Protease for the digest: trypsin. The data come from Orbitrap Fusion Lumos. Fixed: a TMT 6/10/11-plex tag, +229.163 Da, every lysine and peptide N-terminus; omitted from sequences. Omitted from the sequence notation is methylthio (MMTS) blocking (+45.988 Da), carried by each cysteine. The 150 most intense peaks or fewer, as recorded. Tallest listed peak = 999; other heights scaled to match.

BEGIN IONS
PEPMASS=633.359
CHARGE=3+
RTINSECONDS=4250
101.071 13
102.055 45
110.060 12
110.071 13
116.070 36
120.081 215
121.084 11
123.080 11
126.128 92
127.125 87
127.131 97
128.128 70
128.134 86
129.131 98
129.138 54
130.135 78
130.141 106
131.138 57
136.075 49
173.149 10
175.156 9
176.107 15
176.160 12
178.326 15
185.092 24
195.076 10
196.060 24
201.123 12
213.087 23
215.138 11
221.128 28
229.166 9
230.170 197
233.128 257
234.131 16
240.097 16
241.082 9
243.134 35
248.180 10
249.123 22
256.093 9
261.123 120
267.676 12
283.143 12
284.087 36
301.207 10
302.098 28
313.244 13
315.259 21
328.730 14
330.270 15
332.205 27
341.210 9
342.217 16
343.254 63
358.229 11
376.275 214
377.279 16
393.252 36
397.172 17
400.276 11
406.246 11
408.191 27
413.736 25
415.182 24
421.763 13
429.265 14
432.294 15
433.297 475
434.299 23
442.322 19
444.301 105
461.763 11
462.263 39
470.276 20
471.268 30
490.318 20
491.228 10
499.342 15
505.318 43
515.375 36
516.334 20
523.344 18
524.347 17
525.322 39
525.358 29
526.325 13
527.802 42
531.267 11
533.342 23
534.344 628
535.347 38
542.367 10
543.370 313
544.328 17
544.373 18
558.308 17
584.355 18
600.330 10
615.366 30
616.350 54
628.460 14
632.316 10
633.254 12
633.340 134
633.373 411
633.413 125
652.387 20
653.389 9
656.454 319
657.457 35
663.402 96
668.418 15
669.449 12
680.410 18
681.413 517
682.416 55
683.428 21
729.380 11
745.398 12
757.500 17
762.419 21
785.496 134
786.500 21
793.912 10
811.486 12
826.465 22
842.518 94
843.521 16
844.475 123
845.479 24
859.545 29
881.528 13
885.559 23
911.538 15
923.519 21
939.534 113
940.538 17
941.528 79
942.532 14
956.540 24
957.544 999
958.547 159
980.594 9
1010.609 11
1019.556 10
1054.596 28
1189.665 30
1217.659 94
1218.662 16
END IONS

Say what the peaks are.
376.28 y1 +K | 433.30 y2 +G | 534.34 y3 +T | 267.68 y3++ | 681.41 y4 +F | 341.21 y4++ | 844.48 y5 +Y | 941.53 y6 +P | 471.27 y6++ | 343.25 b1 +L | 444.30 b2 +T | 543.37 b3 +V | 656.45 b4 +L | 785.50 b5 +E | 842.52 b6 +G | 957.54 b7 +D | 1054.60 b8 +P | 1217.66 b9 +Y | 516.33 y3-H2O | 663.40 y4-H2O | 332.21 y4-H2O++ | 826.47 y5-H2O | 413.74 y5-H2O++ | 923.52 y6-H2O | 462.26 y6-H2O++ | 525.36 b3-H2O | 939.53 b7-H2O | 315.26 a1 | 515.38 a3 | 628.46 a4 | 757.50 a5 | 1189.67 a9 | 185.09 int. DP-CO | 201.12 int. TV | 213.09 int. DP | 215.14 int. LE-CO | 221.13 int. FT-CO | 233.13 int. PY-CO | 243.13 int. LE | 249.12 int. FT | 261.12 int. PY | 284.09 int. EGD-H2O | 302.10 int. EGD | 408.19 int. PYF | 415.18 int. LEGD | 102.06 imm. E | 120.08 imm. F | 136.08 imm. Y | 230.17 tag ion | 126.13 reporter | 127.13 reporter | 127.13 reporter | 128.13 reporter | 128.13 reporter | 129.13 reporter | 129.14 reporter | 130.14 reporter | 130.14 reporter | 131.14 reporter | 121.08 imm. F M+1 | 234.13 int. PY-CO M+1 | 377.28 y1 M+1 | 434.30 y2 M+1 | 535.35 y3 M+1 | 544.37 b3 M+1 | 657.46 b4 M+1 | 682.42 y4 M+1 | 786.50 b5 M+1 | 843.52 b6 M+1 | 845.48 y5 M+1 | 940.54 b7-H2O M+1 | 942.53 y6 M+1 | 958.55 b7 M+1 | 1218.66 b9 M+1

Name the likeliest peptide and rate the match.
1. LTVLEGDPYFTGK (prob. 99%)

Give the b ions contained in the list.
b1, b2, b3, b4, b5, b6, b7, b8 and b9.

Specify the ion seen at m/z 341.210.
The ion observed at m/z 341.210 is y4++. It represents the last 4 residues (FTGK), charge 2+.

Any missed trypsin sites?
None present.

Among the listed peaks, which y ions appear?
y1, y2, y3, y4, y5 and y6.